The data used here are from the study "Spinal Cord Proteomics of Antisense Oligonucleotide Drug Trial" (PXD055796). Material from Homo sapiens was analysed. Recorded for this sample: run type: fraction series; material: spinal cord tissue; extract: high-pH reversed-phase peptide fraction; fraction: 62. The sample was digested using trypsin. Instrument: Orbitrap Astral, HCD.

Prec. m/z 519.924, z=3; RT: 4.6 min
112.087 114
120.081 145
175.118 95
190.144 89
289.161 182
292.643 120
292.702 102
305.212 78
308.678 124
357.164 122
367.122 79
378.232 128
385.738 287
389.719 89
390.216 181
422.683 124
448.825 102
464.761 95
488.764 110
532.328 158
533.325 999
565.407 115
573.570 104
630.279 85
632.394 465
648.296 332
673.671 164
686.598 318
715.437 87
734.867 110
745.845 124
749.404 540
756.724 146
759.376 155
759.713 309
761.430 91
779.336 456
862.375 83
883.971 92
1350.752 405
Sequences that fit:
  (tmtpro)-LDVM(ox)METENR - 0.98
Calculated monoisotopic mass: 1556.7499 Da | Share of listed intensity explained: 38% | Bonds covered: 6 of 9 | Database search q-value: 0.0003 | Protein's organism: Homo sapiens
Peak assignments: 112.087 = immonium R-17, 175.118 = y1, 289.161 = y2, 305.212 = cleaved tag, 533.325 = b2, 630.279 = y5-18, 632.394 = b3, 648.296 = y5, 779.336 = y6, 862.375 = y7-64